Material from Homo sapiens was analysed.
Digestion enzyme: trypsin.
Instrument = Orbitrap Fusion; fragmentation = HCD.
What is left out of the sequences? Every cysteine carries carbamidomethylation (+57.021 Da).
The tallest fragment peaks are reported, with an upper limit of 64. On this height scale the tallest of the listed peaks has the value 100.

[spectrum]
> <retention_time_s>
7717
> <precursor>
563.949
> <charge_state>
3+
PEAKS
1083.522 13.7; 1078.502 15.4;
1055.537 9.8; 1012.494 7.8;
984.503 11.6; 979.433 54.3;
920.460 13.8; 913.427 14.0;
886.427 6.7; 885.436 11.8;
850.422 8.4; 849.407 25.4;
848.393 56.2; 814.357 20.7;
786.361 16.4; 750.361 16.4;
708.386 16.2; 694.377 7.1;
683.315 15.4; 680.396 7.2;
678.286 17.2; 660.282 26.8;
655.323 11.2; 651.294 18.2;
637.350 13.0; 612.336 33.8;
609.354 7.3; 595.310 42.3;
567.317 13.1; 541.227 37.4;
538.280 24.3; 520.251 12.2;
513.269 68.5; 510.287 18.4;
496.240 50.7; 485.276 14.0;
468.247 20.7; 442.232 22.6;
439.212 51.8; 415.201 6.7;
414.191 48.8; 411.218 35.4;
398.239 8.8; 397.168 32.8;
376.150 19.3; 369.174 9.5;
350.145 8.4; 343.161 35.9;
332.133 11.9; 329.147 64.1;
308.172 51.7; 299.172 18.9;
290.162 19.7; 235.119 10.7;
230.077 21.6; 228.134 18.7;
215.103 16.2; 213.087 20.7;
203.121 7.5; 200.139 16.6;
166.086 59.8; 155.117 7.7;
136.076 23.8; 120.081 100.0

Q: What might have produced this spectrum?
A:
- VDNLAVVMGLHPDYF, probability 0.99

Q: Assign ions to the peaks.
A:
ion	m/z
y1	166.09
y4	541.23
y5	678.29
y7	848.39
y8	979.43
y9	1078.50
b2	215.10
b3	329.15
b4	442.23
b5	513.27
b6	612.34
y5-H2O	660.28
b5-NH3	496.24
b6-NH3	595.31
b7-NH3	694.38
int. NL-CO	200.14
int. PD	213.09
int. NL	228.13
int. DN	230.08
int. HP	235.12
int. NLA	299.17
int. GLH	308.17
int. DNL	343.16
int. HPD	350.15
int. PDY	376.15
int. NLAV	398.24
int. MGLH	439.21
imm(F)	120.08
imm(Y)	136.08

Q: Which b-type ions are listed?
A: b2, b3, b4, b5 and b6.